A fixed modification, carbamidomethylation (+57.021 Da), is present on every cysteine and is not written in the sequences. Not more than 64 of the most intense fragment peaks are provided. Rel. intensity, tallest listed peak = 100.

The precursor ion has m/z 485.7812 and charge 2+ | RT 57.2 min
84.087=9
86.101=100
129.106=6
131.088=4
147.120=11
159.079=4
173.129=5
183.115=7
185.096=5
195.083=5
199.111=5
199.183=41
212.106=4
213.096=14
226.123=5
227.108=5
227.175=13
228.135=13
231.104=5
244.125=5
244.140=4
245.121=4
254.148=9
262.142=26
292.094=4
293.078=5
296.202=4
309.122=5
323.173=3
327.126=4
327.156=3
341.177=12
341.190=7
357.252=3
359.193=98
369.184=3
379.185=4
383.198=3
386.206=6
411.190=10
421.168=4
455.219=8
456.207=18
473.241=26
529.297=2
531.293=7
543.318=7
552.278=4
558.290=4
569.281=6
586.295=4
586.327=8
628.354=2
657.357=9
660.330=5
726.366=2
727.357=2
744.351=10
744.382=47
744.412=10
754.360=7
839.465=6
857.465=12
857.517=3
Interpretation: ILSAINPDK
Estimated confidence: 99%
Modified residues: none
Elemental formula: C43H75N11O14
Theoretical neutral mass: 969.5495 Da
Order taken from the database: D8-K9
Ions assigned: internal-SA = 159.079, a2 = 199.183, b2 = 227.175, internal-IN = 228.135, y2-H2O = 244.125, y2 = 262.142, b3-H2O = 296.202, y3-H2O = 341.177, y3 = 359.193, internal-SAIN = 386.206, y4-H2O = 455.219, y4-NH3 = 456.207, y4 = 473.241, y5 = 586.327, y6 = 657.357, y7-H2O = 726.366, y7-NH3 = 727.357, y7 = 744.382, y8-H2O = 839.465, y8 = 857.465

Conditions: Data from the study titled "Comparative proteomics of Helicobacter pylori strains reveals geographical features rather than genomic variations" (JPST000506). Experimental condition: organism: Helicobacter pylori. Enzymatic digestion was performed using trypsin.